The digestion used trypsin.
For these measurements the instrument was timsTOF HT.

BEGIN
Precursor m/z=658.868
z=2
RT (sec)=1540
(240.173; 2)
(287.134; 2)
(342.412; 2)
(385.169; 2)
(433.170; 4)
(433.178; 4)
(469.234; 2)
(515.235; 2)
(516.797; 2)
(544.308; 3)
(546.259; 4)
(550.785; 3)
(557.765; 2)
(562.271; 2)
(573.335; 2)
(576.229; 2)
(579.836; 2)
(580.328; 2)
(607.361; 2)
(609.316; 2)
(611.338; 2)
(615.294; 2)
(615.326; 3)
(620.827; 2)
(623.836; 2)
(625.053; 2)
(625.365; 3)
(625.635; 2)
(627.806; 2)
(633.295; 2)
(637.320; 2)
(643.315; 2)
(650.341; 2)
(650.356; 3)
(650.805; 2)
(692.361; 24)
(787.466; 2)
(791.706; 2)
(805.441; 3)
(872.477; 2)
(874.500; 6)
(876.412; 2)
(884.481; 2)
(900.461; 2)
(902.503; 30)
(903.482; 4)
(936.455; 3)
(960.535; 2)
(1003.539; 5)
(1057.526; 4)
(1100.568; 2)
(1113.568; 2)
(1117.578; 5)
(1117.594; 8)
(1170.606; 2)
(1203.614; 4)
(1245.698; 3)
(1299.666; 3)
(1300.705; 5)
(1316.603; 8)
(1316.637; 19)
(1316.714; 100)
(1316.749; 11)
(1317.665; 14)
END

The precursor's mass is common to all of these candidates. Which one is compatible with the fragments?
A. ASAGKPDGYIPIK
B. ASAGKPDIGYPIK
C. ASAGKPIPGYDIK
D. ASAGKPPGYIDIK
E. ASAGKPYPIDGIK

C = ASAGKPIPGYDIK. Compare the matched b and y ions: 8 for A, 8 for B, 10 for C, 8 for D and 8 for E.

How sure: 0.99
Peak identities:
b4	287.134
internal PGYD	433.170
y10^2	544.308
y11^2	579.836
b7-H2O	607.361
b7	625.365
parent-NH3^2	650.356
y6	692.361
y7	805.441
y8-H2O	884.481
y8	902.503
b11	1057.526
b12	1170.606
y12	1245.698
parent	1316.714